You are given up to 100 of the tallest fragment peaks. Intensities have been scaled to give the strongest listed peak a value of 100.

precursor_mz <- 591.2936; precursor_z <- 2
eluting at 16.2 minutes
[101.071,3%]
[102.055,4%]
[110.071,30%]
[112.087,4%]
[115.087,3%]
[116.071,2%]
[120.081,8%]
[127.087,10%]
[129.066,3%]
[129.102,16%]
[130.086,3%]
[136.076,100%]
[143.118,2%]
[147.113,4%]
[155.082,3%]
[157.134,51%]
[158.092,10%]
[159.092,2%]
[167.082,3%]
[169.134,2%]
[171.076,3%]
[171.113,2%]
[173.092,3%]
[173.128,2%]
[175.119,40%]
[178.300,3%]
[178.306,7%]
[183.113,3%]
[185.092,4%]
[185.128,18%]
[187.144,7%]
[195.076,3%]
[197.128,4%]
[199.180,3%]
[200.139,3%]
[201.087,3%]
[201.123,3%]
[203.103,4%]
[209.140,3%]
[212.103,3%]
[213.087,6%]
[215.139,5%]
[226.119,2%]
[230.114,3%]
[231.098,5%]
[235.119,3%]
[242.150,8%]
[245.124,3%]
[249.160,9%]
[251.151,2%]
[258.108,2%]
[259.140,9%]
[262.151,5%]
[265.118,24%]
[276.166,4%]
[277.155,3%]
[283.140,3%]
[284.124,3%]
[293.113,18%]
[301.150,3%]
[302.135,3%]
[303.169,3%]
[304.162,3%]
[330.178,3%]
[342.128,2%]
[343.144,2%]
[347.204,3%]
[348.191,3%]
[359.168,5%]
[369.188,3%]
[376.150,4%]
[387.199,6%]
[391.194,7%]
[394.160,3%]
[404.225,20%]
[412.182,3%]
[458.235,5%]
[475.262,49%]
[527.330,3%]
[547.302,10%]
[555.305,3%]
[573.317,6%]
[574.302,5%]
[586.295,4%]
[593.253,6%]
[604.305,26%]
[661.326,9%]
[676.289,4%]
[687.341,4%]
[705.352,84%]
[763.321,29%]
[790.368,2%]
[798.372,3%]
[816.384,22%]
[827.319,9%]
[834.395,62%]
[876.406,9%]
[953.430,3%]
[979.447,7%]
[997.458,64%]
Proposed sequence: ALYETEAGATR
P(correct): 99%
Mods: none
Molecular formula: C50H80N14O19
Calculated monoisotopic mass: 1180.5724 Da
Matched intensity: 70%
Bond coverage: 9 of 10
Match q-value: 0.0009
Protein: VWFD domain-containing protein (O3P69_005901, A0AAW0U7J7)
Location: 5193-5203
Peptide ends: one end was not made by the enzyme
Residues the ladder does not order: A1-L2
Labelled peaks: 101.071 int(AG-CO); 102.055 immonium E; 112.087 immonium R-NH3; 129.066 int(AG); 136.076 immonium Y; 155.082 int(AT-H2O); 157.134 a2; 158.092 y1-NH3; 173.092 int(AT); 175.119 y1; 185.128 b2; 201.087 int(EA); 203.103 int(ET-CO); 212.103 int(GAT-H2O); 213.087 int(ET-H2O); 230.114 int(GAT); 231.098 int(ET); 249.160 int(LY-CO); 258.108 int(EAG); 259.140 y2-NH3; 265.118 int(YE-CO); 276.166 y2; 277.155 int(LY); 284.124 int(TEA-H2O); 293.113 int(YE); 301.150 int(AGAT); 302.135 int(TEA); 330.178 b3-H2O; 347.204 y3; 348.191 b3; 376.150 int(YET-H2O); 387.199 y4-NH3; 394.160 int(YET); 404.225 y4; 458.235 y5-NH3; 475.262 y5; 586.295 y6-H2O; 604.305 y6; 687.341 y7-H2O; 705.352 y7; 816.384 y8-H2O; 834.395 y8; 979.447 y9-H2O; 997.458 y9

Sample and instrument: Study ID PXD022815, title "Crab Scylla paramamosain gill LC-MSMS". Source species: Scylla paramamosain. Proteolysis: trypsin. Peptides were fragmented with HCD and the spectra were recorded on Orbitrap Fusion Lumos.